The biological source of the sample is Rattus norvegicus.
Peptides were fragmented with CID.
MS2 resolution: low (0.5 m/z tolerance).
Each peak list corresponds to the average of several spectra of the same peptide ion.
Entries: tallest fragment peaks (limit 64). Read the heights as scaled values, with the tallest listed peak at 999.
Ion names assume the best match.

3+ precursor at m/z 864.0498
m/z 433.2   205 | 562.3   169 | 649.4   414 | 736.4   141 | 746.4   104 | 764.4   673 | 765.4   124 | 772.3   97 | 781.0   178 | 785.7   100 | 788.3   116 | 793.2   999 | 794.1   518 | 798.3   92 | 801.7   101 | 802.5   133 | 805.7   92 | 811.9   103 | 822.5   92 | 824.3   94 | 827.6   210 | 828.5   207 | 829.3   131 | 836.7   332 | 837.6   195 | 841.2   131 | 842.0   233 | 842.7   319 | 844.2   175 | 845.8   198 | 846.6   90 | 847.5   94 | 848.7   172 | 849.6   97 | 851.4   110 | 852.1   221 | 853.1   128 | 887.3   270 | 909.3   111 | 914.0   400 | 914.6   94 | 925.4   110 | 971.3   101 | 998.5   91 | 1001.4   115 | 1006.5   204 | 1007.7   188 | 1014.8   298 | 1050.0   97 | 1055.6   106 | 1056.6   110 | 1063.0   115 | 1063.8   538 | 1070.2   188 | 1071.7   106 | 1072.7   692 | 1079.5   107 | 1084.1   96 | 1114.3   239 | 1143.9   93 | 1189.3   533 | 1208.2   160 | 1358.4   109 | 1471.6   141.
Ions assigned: 433.2: y3 +EER; 562.3: y4 +E; 649.4: y5 +S; 764.4: y6 +D; 1006.5: y8 +EL; 1072.7: y18++; 788.3: b7; 887.3: b8 +V; 1001.4: b9 +N; 1114.3: b10 +I; 1358.4: b12 +DE; 1471.6: b13 +L; 736.4: b13++; 793.2: b14++ +L; 914.0: b16++ +EL; 1079.5: b19++ +DSE; 1143.9: b20++ +E; 746.4: y6-H2O; 765.4: y6 isotope
Sequence: EADMPDEVNIDELLELDSEEER
ID confidence: 99%
Mods: none; Molecular formula: C106H168N26O47S; Matched intensity: 41%